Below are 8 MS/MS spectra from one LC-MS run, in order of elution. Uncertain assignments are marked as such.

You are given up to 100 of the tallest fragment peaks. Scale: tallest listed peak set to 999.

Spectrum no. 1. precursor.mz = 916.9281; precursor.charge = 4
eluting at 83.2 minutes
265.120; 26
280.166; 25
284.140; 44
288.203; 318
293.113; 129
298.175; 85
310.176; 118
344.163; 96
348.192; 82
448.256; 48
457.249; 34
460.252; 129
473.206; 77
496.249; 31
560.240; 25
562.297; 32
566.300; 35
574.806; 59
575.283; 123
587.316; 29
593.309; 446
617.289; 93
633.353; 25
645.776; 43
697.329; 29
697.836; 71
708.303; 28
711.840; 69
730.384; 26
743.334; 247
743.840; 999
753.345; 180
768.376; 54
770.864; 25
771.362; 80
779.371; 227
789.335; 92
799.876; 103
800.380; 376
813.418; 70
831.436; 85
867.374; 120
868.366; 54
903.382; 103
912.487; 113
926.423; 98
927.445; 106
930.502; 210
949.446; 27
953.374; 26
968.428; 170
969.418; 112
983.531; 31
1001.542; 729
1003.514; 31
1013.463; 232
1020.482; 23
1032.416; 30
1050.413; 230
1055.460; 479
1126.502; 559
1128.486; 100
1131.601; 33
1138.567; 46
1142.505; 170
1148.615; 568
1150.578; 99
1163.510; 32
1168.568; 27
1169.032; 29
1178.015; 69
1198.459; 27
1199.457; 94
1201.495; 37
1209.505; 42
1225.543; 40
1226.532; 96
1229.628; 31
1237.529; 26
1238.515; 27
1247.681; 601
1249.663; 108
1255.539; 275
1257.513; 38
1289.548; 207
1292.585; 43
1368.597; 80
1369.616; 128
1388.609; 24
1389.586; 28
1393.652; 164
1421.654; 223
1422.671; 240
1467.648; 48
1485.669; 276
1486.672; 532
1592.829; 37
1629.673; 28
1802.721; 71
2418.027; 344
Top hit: KVGYNPATVAFVPISGFN[Deamidated]GDNM[Oxidation]LEASTNC[Carbamidomethyl]PWYK (low, 40%); KVGYNPATVAFVPISGFNGDN[Deamidated]M[Oxidation]LEASTNC[Carbamidomethyl]PWYK (very low, 35%); something else (very low, 25%)
Peak labels under the best match: 280.17 -> internal PIS-H2O; 284.14 -> internal PW; 298.18 -> internal PIS; 310.18 -> y2; 448.26 -> b4; 457.25 -> b9-NH3^2+; 496.25 -> y3; 562.30 -> b5; 566.30 -> b11-NH3^2+; 574.81 -> b11^2+; 587.32 -> internal PATVAF; 593.31 -> y4; 617.29 -> internal PISGFN[Deamidated]; 730.38 -> b7; 753.35 -> y5; 813.42 -> b8-H2O; 831.44 -> b8; 867.37 -> y6; 912.49 -> b9-H2O; 930.50 -> b9; 968.43 -> y7; 983.53 -> b10-H2O; 1001.54 -> b10; 1032.42 -> y17^2+; 1055.46 -> y8; 1126.50 -> y9; 1131.60 -> b11-NH3; 1148.62 -> b11; 1209.51 -> y21^2+; 1237.53 -> y10-H2O; 1238.52 -> y10-NH3; 1247.68 -> b12; 1255.54 -> y10; 1629.67 -> y13; 2418.03 -> y21

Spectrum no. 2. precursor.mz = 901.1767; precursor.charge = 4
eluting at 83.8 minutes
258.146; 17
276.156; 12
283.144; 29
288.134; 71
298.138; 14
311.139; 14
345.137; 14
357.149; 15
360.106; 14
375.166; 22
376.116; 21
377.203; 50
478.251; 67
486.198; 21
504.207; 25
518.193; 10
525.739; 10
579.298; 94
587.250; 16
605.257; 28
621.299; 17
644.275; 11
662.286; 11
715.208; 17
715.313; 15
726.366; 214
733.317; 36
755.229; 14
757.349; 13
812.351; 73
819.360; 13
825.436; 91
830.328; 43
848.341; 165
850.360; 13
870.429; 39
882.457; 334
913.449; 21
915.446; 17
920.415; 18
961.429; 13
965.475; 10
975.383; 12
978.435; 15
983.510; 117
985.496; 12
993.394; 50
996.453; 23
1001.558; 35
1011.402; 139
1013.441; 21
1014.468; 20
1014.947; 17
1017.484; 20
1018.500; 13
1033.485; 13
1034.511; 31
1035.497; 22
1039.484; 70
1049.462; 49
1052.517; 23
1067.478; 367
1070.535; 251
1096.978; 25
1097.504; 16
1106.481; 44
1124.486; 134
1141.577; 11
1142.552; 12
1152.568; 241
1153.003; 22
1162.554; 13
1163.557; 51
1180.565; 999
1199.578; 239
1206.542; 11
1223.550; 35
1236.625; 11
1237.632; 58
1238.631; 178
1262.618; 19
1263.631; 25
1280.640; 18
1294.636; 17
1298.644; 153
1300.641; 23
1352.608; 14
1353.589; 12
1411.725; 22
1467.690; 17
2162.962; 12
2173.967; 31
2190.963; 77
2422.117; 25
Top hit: FYTERDPSAIPW[Trp->Kynurenin]SETGADYIVESTGVFTTTEK (fairly high, 85%); something else (very low, 15%)
PTMs: oxidation to kynurenine on W12 | Molecular formula: C161H237N37O57 | Precursor mass error: -0.2 ppm | Bond coverage: 17 of 31
Peak labels: 258.15 -> y2-H2O; 276.16 -> y2; 283.14 -> a2; 288.13 -> internal PW[Trp->Kynurenin]; 311.14 -> b2; 375.17 -> internal PW[Trp->Kynurenin]S; 377.20 -> y3; 478.25 -> y4; 504.21 -> internal PW[Trp->Kynurenin]SE; 579.30 -> y5; 605.26 -> internal PW[Trp->Kynurenin]SET; 726.37 -> y6; 812.35 -> b6; 825.44 -> y7; 882.46 -> y8; 978.44 -> b8-H2O; 983.51 -> y9; 1039.48 -> a9; 1049.46 -> b9-H2O; 1052.52 -> y10-H2O; 1067.48 -> b9; 1070.54 -> y10; 1152.57 -> a10; 1162.55 -> b10-H2O; 1180.57 -> b10; 1199.58 -> y11; 1280.64 -> y12-H2O; 1298.64 -> y12; 1411.73 -> y13; 1467.69 -> b12; 2162.96 -> a19; 2190.96 -> b19; 2422.12 -> y22

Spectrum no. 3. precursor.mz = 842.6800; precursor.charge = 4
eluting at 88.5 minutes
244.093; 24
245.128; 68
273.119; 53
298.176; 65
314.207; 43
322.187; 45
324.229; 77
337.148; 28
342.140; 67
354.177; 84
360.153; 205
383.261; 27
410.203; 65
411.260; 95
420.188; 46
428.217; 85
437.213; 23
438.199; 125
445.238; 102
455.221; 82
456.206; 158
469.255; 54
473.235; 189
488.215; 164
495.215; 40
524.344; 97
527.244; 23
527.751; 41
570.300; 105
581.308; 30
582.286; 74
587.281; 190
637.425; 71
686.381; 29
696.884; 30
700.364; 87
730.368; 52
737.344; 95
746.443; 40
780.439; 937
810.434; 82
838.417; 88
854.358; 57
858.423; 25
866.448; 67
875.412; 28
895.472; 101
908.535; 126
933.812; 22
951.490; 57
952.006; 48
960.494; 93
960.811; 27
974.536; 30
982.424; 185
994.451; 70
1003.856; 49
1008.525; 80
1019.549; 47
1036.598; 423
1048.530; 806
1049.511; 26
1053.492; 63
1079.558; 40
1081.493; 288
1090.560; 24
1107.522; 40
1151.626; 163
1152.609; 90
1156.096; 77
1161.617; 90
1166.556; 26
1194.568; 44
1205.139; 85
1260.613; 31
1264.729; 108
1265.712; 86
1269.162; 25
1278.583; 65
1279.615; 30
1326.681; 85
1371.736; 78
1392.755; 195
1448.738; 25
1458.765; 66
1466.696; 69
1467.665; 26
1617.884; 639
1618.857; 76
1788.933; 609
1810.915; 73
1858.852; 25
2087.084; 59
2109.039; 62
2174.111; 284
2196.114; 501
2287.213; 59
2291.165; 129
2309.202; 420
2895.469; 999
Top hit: GTSNLPFDQVISANIGNPQQLDQKPITFFR with a sodium ion in place of a proton (+21.982 Da); the site is not settled (fairly high, 90%)
Peak labels: 244.09 -> internal DQ; 245.13 -> internal PF; 273.12 -> internal SAN; 322.19 -> y2; 342.14 -> b4-H2O; 354.18 -> internal PQQ; 360.15 -> b4; 445.24 -> a5; 455.22 -> b5-H2O; 456.21 -> b5-NH3; 469.26 -> y3; 473.24 -> b5; 570.30 -> y4; 582.29 -> internal PQQLD; 696.88 -> y11^2+; 780.44 -> y6; 838.42 -> parent-NH3^4+; 854.36 -> b8; 866.45 -> y14^2+; 908.54 -> y7; 982.42 -> b9; 1008.53 -> y17^2+; 1019.55 -> y8-NH3; 1036.60 -> y8; 1053.49 -> a10; 1081.49 -> b10; 1151.63 -> y9; 1194.57 -> b11; 1264.73 -> y10; 1392.76 -> y11; 1466.70 -> b14; 1617.88 -> y13; 1788.93 -> y15; 2087.08 -> y18; 2174.11 -> y19; 2287.21 -> y20; 2895.47 -> y25

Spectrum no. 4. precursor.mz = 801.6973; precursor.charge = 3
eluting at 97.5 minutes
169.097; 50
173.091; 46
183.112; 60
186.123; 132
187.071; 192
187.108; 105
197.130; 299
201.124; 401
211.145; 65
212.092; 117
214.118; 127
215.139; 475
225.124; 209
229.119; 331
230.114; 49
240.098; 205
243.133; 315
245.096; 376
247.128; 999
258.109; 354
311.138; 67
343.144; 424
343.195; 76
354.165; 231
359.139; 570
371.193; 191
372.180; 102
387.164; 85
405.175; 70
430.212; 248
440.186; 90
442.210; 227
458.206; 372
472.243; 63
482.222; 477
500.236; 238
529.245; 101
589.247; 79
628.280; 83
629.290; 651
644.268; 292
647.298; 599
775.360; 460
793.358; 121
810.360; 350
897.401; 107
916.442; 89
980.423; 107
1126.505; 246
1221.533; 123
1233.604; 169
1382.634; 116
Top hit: EIEQFYSTQIEEMPM[Oxidation]NVADL (fairly high, 85%); something else (very low, 15%)
PTMs: oxidation on M15 | Molecular formula: C104H159N23O38S2 | Precursor mass error: +1.8 ppm | Bond coverage: 9 of 19
Peak labels: 186.12 -> internal NV-CO; 187.07 -> internal AD; 214.12 -> internal NV; 215.14 -> a2; 225.12 -> b2-H2O; 229.12 -> y2-H2O; 230.11 -> internal TQ; 240.10 -> internal EQ-H2O; 243.13 -> b2; 245.10 -> internal PM[Oxidation]; 247.13 -> y2; 258.11 -> internal EQ; 311.14 -> internal FY; 343.20 -> internal TQI; 354.17 -> b3-H2O; 359.14 -> internal PM[Oxidation]N; 371.19 -> internal IEQ; 372.18 -> b3; 387.16 -> internal EQF-H2O; 405.18 -> internal EQF; 458.21 -> internal PM[Oxidation]NV; 472.24 -> a4; 482.22 -> b4-H2O; 500.24 -> b4; 529.25 -> internal PM[Oxidation]NVA; 629.29 -> b5-H2O; 644.27 -> internal PM[Oxidation]NVAD; 647.30 -> b5; 775.36 -> y7; 810.36 -> b6; 897.40 -> b7; 980.42 -> b8-H2O; 1126.51 -> b9

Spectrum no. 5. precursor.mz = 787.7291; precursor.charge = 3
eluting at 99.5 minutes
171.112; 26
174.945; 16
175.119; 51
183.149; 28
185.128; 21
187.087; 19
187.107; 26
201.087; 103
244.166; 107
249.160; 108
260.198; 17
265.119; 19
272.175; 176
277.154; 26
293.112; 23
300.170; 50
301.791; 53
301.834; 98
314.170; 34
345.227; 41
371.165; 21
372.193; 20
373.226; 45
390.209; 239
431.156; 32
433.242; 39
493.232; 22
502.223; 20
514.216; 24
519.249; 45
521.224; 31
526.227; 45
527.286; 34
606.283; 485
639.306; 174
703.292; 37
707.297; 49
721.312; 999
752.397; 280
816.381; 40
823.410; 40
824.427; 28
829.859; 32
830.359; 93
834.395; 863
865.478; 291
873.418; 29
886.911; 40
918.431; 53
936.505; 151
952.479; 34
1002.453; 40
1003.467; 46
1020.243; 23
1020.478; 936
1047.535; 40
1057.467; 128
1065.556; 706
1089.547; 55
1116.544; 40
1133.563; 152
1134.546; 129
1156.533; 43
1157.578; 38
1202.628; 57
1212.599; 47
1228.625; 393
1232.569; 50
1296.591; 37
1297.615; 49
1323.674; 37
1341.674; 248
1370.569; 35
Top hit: LPQN[Deamidated]GQLIAEYIWIDSEGGTR (fairly high, 90%); LPQNGQ[Deamidated]LIAEYIWIDSEGGTR (very low, 5%)
PTMs: deamidation on N4 | Molecular formula: C105H161N27O35 | Precursor mass error: +0.3 ppm | Bond coverage: 13 of 20
Peak labels under the best match: 175.12 -> y1; 183.15 -> a2; 185.13 -> internal IA; 201.09 -> internal AE; 249.16 -> internal YI-CO; 265.12 -> internal EY-CO; 272.18 -> internal IW-CO; 277.15 -> internal YI; 293.11 -> internal EY; 300.17 -> internal IW; 314.17 -> internal IAE; 372.19 -> y4-H2O; 390.21 -> y4; 493.23 -> b5-H2O; 502.22 -> y5-NH3; 519.25 -> y5; 526.23 -> internal PQN[Deamidated]GQ; 606.28 -> y6; 639.31 -> b6; 703.29 -> y7-H2O; 721.31 -> y7; 752.40 -> b7; 816.38 -> y8-H2O; 834.40 -> y8; 865.48 -> b8; 936.51 -> b9; 1002.45 -> y9-H2O; 1020.48 -> y9; 1047.54 -> b10-H2O; 1065.56 -> b10; 1116.54 -> y10-NH3; 1133.56 -> y10; 1228.63 -> b11; 1323.67 -> b12-H2O

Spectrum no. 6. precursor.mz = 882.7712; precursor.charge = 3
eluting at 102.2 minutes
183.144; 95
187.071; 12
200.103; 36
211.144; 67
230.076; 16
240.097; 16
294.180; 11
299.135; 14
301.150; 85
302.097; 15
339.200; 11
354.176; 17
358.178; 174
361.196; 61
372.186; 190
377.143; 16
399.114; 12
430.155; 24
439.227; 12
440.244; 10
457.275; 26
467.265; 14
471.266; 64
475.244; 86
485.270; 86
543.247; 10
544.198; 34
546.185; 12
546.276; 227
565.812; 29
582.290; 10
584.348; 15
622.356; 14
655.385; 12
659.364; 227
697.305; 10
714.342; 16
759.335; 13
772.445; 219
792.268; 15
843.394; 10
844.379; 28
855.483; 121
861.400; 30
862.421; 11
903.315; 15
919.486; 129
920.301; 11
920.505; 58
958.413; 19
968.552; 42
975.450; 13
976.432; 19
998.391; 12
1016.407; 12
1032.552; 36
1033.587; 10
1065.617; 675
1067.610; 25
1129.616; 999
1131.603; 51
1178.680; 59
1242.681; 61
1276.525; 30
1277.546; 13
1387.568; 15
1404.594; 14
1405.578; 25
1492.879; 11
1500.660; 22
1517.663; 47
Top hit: TAQAINDFNN[Deamidated]GEQLPLM[Oxidation]ILANWR (medium, 75%); TAQAINDFN[Deamidated]NGEQLPLM[Oxidation]ILANWR (very low, 25%)
Peak labels under the best match: 187.07 -> internal GE; 200.10 -> internal AQ; 211.14 -> internal LP; 230.08 -> internal ND; 301.15 -> b3; 302.10 -> internal N[Deamidated]GE; 339.20 -> internal QLP; 354.18 -> b4-H2O; 358.18 -> internal PLM[Oxidation]; 361.20 -> y2; 372.19 -> b4; 377.14 -> internal NDF; 430.16 -> internal N[Deamidated]GEQ; 457.28 -> a5; 467.27 -> b5-H2O; 475.24 -> y3; 485.27 -> b5; 546.28 -> y4; 582.29 -> b6-NH3; 584.35 -> internal PLM[Oxidation]IL; 655.39 -> internal PLM[Oxidation]ILA; 659.36 -> y5; 697.31 -> b7-NH3; 714.34 -> b7; 772.45 -> y6; 843.39 -> b8-H2O; 844.38 -> b8-NH3; 855.48 -> y7-CH4SO; 861.40 -> b8; 919.49 -> y7; 958.41 -> b9-NH3; 975.45 -> b9; 1032.55 -> y8; 1065.62 -> y9-CH4SO; 1129.62 -> y9; 1242.68 -> y10; 1276.53 -> b12; 1387.57 -> b13-NH3; 1404.59 -> b13; 1500.66 -> b14-NH3; 1517.66 -> b14

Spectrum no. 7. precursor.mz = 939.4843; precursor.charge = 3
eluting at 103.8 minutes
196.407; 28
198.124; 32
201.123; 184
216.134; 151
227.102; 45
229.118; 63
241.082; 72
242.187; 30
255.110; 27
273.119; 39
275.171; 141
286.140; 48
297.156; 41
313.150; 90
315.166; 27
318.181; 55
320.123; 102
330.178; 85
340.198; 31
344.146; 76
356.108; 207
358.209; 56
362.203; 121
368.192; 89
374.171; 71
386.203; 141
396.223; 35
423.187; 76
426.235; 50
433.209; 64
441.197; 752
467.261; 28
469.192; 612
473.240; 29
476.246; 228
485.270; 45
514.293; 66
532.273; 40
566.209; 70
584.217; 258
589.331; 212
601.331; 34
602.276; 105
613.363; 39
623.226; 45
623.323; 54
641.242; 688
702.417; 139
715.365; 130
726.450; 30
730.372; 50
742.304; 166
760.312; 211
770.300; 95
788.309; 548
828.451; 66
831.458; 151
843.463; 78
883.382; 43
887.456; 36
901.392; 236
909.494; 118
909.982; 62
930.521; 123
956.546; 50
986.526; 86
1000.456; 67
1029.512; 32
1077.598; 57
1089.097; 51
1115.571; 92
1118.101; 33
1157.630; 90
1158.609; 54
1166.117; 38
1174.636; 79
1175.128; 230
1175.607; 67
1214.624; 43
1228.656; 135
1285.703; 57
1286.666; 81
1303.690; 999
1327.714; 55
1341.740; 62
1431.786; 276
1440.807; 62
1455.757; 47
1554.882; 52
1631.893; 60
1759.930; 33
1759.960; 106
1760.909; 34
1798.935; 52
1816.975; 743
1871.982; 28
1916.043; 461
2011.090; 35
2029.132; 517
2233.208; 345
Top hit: [Glu->pyro-Glu]-EEDIDGFLVGGASLKPEFVEIINSKQ (medium, 75%); something else (very low, 25%)
Peak labels: 198.12 -> internal SK-H2O; 201.12 -> internal SL; 216.13 -> internal SK; 227.10 -> internal PE; 229.12 -> internal DI; 241.08 -> b2; 242.19 -> internal LK; 273.12 -> internal GGAS; 275.17 -> y2; 286.14 -> internal IDG; 297.16 -> internal INS-H2O; 315.17 -> internal INS; 318.18 -> internal GFL; 320.12 -> internal DGF; 330.18 -> internal NSK; 344.15 -> internal DID; 356.11 -> b3; 362.20 -> y3; 374.17 -> internal PEF; 433.21 -> internal IDGF; 441.20 -> a4; 469.19 -> b4; 473.24 -> internal PEFV; 476.25 -> y4; 566.21 -> b5-H2O; 584.22 -> b5; 589.33 -> y5; 623.23 -> b6-H2O; 641.24 -> b6; 702.42 -> y6; 715.37 -> internal PEFVEI; 760.31 -> a7; 770.30 -> b7-H2O; 788.31 -> b7; 831.46 -> y7; 843.46 -> y15-NH3^2+; 883.38 -> b8-H2O; 901.39 -> b8; 930.52 -> y8; 1000.46 -> b9; 1077.60 -> y9; 1166.12 -> y22-NH3^2+; 1174.64 -> y22^2+; 1286.67 -> y11-NH3; 1303.69 -> y11; 1431.79 -> y12; 1631.89 -> y14; 1759.96 -> y16; 1816.98 -> y17; 1916.04 -> y18; 2029.13 -> y19; 2233.21 -> y21

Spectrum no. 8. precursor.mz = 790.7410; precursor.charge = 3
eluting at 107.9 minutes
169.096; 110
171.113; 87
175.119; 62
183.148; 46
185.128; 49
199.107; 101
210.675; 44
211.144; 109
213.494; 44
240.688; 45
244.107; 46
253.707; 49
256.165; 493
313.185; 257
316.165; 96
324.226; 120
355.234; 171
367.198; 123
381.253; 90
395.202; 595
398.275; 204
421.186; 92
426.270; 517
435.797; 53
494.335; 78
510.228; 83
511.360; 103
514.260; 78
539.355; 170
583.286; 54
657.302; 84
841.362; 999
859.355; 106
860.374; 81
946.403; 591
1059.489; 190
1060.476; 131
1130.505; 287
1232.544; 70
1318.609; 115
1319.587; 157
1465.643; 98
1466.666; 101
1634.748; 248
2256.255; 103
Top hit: AALLGIPTPAFSTALSW[Oxidation]FDGYR (medium, 75%); something else (very low, 25%)
Peak labels: 169.10 -> internal PA; 171.11 -> internal LG; 175.12 -> y1; 183.15 -> internal IP-CO; 185.13 -> internal AL; 199.11 -> internal PT; 211.14 -> internal IP; 256.17 -> b3; 316.17 -> internal PAF; 355.23 -> internal ALLG; 367.20 -> internal PTPA; 395.20 -> y3; 398.28 -> a5; 421.19 -> y6-H2O^2+; 426.27 -> b5; 510.23 -> y4; 511.36 -> a6; 539.36 -> b6; 657.30 -> y5; 841.36 -> y6-H2O; 946.40 -> y7; 1059.49 -> y8; 1318.61 -> y11

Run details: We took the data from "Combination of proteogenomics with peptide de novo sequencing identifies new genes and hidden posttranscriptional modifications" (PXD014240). Organism: Sordaria macrospora. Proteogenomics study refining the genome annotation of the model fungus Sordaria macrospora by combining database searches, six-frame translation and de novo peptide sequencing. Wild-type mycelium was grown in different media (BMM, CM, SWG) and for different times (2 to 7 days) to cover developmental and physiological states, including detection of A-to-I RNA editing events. Protease for the digest: trypsin.